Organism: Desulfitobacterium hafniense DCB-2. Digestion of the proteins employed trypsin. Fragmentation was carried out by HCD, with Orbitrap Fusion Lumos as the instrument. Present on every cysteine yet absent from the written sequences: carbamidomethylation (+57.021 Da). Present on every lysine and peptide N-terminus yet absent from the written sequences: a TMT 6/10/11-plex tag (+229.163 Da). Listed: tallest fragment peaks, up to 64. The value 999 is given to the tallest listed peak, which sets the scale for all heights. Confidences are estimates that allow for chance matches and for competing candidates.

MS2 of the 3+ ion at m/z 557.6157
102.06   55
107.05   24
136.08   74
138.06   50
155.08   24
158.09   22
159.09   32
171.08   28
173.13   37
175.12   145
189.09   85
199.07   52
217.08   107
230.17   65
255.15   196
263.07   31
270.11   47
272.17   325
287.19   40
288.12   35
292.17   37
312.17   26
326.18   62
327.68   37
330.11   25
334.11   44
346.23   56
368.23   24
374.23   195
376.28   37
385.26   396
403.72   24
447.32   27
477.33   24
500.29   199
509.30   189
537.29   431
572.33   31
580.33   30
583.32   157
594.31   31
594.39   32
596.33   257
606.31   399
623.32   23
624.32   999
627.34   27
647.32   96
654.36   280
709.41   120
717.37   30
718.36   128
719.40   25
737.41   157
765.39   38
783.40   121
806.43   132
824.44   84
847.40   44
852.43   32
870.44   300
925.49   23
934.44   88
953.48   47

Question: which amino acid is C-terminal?
Arginine, R.

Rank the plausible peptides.
1) GSYSISEAM(+15.99)DLPR (secure)

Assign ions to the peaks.
624.32 → b4
537.29 → b3
606.31 → b4-H2O
385.26 → y3
272.17 → y2
870.44 → y8-CH4SO
654.36 → y6-CH4SO
596.33 → a4
500.29 → y4
255.15 → y2-NH3
374.23 → b2
509.30 → a3
737.41 → b5
583.32 → y5-CH4SO
175.12 → y1
806.43 → b6-H2O
718.36 → y6
783.40 → y7-CH4SO
709.41 → a5
217.08 → internal SE
647.32 → y5
934.44 → y8
189.09 → internal SE-CO
824.44 → b6
136.08 → Imm-Y
230.17 → whole tag
346.23 → a2
102.06 → Imm-E
199.07 → internal SE-H2O
953.48 → b7
270.11 → internal SEA-H2O
847.40 → y7
334.11 → internal AM(+15.99)D
287.19 → b1
288.12 → internal SEA
263.07 → internal M(+15.99)D
719.40 → b5-H2O
368.23 → y3-NH3
925.49 → a7
158.09 → y1-NH3

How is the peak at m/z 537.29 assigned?
mz=537.29; ion=b3; description=the first 3 residues (GSY), charge 1+